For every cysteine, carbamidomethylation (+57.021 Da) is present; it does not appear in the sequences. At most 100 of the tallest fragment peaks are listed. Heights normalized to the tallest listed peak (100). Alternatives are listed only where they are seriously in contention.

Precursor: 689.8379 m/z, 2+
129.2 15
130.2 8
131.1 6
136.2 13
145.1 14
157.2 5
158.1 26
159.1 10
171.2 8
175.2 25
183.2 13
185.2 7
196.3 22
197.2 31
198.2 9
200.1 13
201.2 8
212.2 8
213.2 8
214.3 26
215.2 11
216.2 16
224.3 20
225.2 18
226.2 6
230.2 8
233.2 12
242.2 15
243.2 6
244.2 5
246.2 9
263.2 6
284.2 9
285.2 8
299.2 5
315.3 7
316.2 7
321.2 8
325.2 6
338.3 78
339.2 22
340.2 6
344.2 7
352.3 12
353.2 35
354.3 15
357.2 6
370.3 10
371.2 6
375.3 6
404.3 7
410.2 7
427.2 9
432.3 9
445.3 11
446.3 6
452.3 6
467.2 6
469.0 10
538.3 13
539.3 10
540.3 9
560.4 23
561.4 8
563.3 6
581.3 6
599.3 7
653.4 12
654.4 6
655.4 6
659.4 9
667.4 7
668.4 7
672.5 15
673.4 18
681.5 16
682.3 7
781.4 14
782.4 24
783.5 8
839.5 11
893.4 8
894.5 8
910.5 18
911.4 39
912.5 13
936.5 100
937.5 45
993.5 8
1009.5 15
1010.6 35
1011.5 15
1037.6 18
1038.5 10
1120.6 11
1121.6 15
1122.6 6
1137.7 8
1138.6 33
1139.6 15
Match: QLQVENEAEYR [99%]
Formula: C58H91N17O22
Theoretical neutral mass: 1377.6525 Da
Share of listed intensity explained: 28%
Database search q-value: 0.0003
Source protein: NADH dehydrogenase [ubiquinone] 1 alpha subcomplex assembly factor 3 (Tb11.01.1500, Q383V4)
Position in protein: 148-158
Protein's organism: Trypanosoma brucei
Order not shown by the fragments: Q1-L2
Assignments: 175.2 y(1), 338.3 y(2), 467.2 y(3), 538.3 y(4), 667.4 y(5), 781.4 y(6), 910.5 y(7), 1009.5 y(8), 1137.7 y(9), 242.2 b(2), 370.3 b(3), 157.2 y(1)-H2O, 158.1 y(1)-NH3, 321.2 y(2)-NH3, 893.4 y(7)-NH3, 1120.6 y(9)-NH3, 224.3 b(2)-H2O, 352.3 b(3)-H2O, 353.2 b(3)-NH3, 452.3 b(4)-NH3, 581.3 b(5)-NH3, 894.5 b(8)-H2O, 214.3 a(2), 136.2 imm. Y

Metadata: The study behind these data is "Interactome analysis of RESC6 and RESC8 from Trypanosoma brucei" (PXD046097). The sample was sourced from Trypanosoma brucei. The study asks how the organizer protein RESC14 shapes protein interactions within the RNA editing substrate binding complex in Trypanosoma brucei mitochondria. RESC6 and RESC8 were TurboID-tagged in a RESC14 RNAi background, biotinylated mitochondrial proteins were pulled down with streptavidin, and the parental 29-13 cells served as the negative control. Biotin labelling (100 µM, 20 min), mitochondrial isolation, streptavidin bead pulldown, SDS-aided on-bead precipitation and trypsin digestion; nano-LC on a 65 cm CSH C18 column, Orbitrap Fusion Lumos, DDA with HCD and ion trap MS2. Sample details: strain: procyclic form 29-13; material: mitochondrial extract; extract: streptavidin pulldown of biotinylated proteins; genotype: RESC8-TurboID, RESC14 RNAi. Protease for the digest: trypsin. The instrument in this experiment was Orbitrap Fusion Lumos; ions were fragmented by HCD. MS2 resolution: low (0.5 m/z tolerance).